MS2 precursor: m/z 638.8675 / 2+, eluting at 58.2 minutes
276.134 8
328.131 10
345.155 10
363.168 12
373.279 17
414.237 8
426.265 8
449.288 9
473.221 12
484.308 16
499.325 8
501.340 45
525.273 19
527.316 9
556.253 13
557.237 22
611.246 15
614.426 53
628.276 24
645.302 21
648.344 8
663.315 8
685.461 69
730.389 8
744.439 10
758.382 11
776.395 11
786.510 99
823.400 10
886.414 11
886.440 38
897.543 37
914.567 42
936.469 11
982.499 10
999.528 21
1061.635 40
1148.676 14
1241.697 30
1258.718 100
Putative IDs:
  QSFQTAIQLIK, probability 50%
  QSFQTALQLIK, probability 50%
Mass alone cannot separate the I and L versions.
Precursor neutral mass: 1275.720 Da
Matched peaks, assuming the first: {"786.510": "y7", "685.461": "y6", "614.426": "y5", "501.340": "y4", "914.567": "y8", "1061.635": "y9", "886.440": "b8-H2O", "897.543": "y8-NH3", "999.528": "b9-H2O", "645.302": "b6-H2O", "373.279": "y3", "484.308": "y4-NH3", "1148.676": "y10", "363.168": "b3", "473.221": "b4-H2O", "776.395": "b7", "758.382": "b7-H2O", "345.155": "b3-H2O", "663.315": "b6", "276.134": "internal-FQ", "414.237": "internal-QTAI"}

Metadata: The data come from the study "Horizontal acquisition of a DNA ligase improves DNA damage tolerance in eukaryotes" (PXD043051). Biological source: Adineta vaga. Experimental condition: material: whole animal soluble protein extract. The protein sample was treated with trypsin for digestion. These spectra were measured on timsTOF Pro.